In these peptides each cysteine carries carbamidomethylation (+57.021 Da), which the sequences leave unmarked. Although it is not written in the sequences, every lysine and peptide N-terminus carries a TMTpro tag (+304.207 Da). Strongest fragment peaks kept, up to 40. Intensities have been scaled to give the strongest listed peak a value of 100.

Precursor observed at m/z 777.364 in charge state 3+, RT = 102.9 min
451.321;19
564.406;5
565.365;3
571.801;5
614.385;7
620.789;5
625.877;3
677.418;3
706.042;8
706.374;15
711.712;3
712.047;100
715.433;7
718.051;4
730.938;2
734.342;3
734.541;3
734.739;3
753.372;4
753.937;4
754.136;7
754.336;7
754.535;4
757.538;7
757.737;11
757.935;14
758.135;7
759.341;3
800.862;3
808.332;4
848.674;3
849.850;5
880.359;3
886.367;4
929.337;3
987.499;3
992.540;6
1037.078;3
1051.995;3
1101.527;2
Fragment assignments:
mz,ion
451.321,y1
614.385,y2
620.789,b7-H3PO4^2
715.433,y3
759.341,b9-H3PO4^2
808.332,b9^2
849.850,b10-H2O^2
992.540,y5
Plausible peptides:
1. S(ph)IS(ph)RWEDNYTYK	90%
Modified residues: phosphorylation on S1 and phosphorylation on S3
Monoisotopic mass: 2329.0678 Da
Explained intensity: 18%
Backbone bonds with an ion: 4 of 11
Protein: Protein serine/threonine kinase-1 (PF3D7_1445400, Q8IL19)
Residues: 252-263
Precursor neutral mass: 2329.070 Da
Stretches of unproven order: S1-D7, N8-Y9

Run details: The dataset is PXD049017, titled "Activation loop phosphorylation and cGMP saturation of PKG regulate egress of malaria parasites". The sample originates from Plasmodium falciparum 3D7. Experimental condition: strain: 3D7; material: schizonts; treatment: compound 2 for 2 h then washout for 15 min; extract: phosphopeptides (SMOAC TiO2 and Fe-NTA), high pH reversed-phase fraction; tmt mix: PKG-GFP control, pkg T695A and pkg T695E lines (rapamycin treated), 3 biological x 2 technical replicates; fraction: 4. The sample was digested using trypsin. The measurements used Orbitrap Eclipse as the mass spectrometer and CID for fragmentation.